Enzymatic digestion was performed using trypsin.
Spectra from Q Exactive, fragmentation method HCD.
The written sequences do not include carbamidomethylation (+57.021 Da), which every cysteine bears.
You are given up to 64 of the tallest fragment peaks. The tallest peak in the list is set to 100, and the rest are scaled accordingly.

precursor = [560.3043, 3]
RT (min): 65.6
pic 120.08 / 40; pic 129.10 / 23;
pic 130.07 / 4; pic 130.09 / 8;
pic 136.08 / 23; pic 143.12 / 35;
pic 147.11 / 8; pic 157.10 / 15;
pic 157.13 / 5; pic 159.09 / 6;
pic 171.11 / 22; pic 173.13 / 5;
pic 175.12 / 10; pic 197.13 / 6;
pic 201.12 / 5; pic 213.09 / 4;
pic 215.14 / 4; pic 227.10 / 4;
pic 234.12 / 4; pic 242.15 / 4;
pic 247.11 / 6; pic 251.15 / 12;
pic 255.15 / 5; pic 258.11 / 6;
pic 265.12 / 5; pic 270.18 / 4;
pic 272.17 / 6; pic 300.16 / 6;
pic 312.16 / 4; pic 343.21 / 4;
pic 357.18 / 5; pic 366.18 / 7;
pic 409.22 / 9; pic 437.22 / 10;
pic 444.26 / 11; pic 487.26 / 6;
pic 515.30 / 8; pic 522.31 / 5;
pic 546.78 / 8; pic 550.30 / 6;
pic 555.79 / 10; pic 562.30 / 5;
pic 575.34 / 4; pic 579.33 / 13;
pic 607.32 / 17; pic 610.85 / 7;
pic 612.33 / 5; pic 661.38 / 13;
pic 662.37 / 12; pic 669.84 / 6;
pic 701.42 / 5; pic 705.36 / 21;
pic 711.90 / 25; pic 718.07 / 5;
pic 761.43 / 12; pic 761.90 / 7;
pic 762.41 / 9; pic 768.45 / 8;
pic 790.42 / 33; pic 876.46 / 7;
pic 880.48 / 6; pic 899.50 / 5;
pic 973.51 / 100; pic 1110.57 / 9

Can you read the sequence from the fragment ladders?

Precursor m/z = 560.3043, charge = 3+, neutral mass = 1677.891 Da.

y series | from C-terminus | start H2O + H+ (19.018):
y1 175.12: +156.10 = R
y2 272.17: +97.05 = P
y3 343.21: +71.04 = A
y4 444.26: +101.05 = T
y5 515.30: +71.04 = A
y6 662.37: +147.07 = F
y7 761.43: +99.06 = V
y8 876.46: +115.03 = D
y9 973.51: +97.05 = P
y10 1110.57: +137.06 = H
From the final y ion to the whole peptide (MH+): 568.33 = an unread stretch

Here is the b series, read from the N-terminus and starting from a proton (1.007):
b ion 157.10: +156.09 = maybe R, or G + V; order not shown
b ion 270.18: +113.08 = L/I

Joining the ladders at b 270.18 and y 1110.57: 299.16 = maybe L/I + W; order not shown

From these steps alone: <gap 156.09>L<gap 299.16>HPDVFATAPR. Each L may be isoleucine.

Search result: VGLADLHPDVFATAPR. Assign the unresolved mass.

Gap 156.09 -> VG (156.090)
Gap 299.16 -> ADL (299.148)
Calculated mass 1677.884 Da; observed 1677.891 Da.

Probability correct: 99%
Matched peaks: y1 = 175.12; y2 = 272.17; y3 = 343.21; y4 = 444.26; y5 = 515.30; y6 = 662.37; y7 = 761.43; y8 = 876.46; y9 = 973.51; y9++ = 487.26; y10 = 1110.57; y10++ = 555.79; y11++ = 612.33; y12++ = 669.84; y13++ = 705.36; y14++ = 761.90; y15++ = 790.42; b2 = 157.10; b3 = 270.18; y2-NH3 = 255.15; y10-H2O++ = 546.78; a2 = 129.10; internal GL-CO = 143.12; internal GL = 171.11; internal PD = 213.09; internal GLA = 242.15; internal LH = 251.15; internal LAD = 300.16; internal GLAD = 357.18; internal DLH = 366.18; internal ADLH = 437.22; F immonium = 120.08